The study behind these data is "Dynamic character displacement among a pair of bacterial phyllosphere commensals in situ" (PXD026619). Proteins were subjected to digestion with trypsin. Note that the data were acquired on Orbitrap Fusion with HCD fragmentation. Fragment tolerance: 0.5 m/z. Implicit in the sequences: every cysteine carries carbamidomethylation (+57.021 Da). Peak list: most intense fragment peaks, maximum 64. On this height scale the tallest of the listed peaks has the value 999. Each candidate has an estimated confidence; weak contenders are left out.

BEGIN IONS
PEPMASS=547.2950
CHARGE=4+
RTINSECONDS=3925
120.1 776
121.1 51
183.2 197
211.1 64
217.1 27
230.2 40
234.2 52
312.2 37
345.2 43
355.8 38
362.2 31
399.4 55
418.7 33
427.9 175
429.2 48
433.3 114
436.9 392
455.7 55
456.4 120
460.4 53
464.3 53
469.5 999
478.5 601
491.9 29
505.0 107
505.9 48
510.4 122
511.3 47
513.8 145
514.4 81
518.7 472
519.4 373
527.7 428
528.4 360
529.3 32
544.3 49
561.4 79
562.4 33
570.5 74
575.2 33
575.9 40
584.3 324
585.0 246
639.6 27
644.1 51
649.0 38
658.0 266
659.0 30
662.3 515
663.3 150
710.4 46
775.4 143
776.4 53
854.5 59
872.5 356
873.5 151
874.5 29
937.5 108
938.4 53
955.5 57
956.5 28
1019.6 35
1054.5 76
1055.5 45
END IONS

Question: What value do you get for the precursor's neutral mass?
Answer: 2185.151 Da, where the mass equals 4 times (m/z − 1.00728).

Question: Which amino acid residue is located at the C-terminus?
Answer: K, that is, lysine.

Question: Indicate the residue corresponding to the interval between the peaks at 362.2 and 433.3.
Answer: Observed 71.1, residue mass 71.0, matched to alanine (A).

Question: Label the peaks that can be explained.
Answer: 234.2 -> y(2) +SK; 362.2 -> y(3) +Q; 433.3 -> y(4) +A; 561.4 -> y(5) +Q; 662.3 -> y(6) +T; 775.4 -> y(7) +I; 872.5 -> y(8) +P; 436.9 -> y(8)²⁺; 1019.6 -> y(9) +F; 510.4 -> y(9)²⁺; 710.4 -> b(6); 355.8 -> b(6)²⁺; 399.4 -> b(7)²⁺ +S; 427.9 -> b(8)²⁺ +G; 955.5 -> b(9) +T; 478.5 -> b(9)²⁺; 1054.5 -> b(10) +V; 527.7 -> b(10)²⁺; 584.3 -> b(11)²⁺ +I; 345.2 -> y(3)-NH3; 544.3 -> y(5)-NH3; 937.5 -> b(9)-H2O; 518.7 -> b(10)-H2O²⁺; 658.0 -> b(12)²⁺ or y(12)-H2O²⁺; 120.1 -> imm(F); 562.4 -> y(5) iso1; 663.3 -> y(6) iso1; 776.4 -> y(7) iso1; 873.5 -> y(8) iso1; 956.5 -> b(9) iso1; 1055.5 -> b(10) iso1

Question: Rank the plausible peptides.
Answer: HRDSTLSGTVIFPITQAQSK (0.99)

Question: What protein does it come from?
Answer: Glycosidase (HKX05_10350, A0A147J7Z1, Sphingomonas sanguinis), residues 196 to 215 (shared; other genes: 1).

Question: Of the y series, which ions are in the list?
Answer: y2, y3, y4, y5, y6, y7, y8 and y9.

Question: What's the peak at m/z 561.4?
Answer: Peak m/z 561.4 -> y(5): the last 5 residues (QAQSK), charge 1+.

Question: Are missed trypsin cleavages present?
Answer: 1, on the C-terminal side of R2.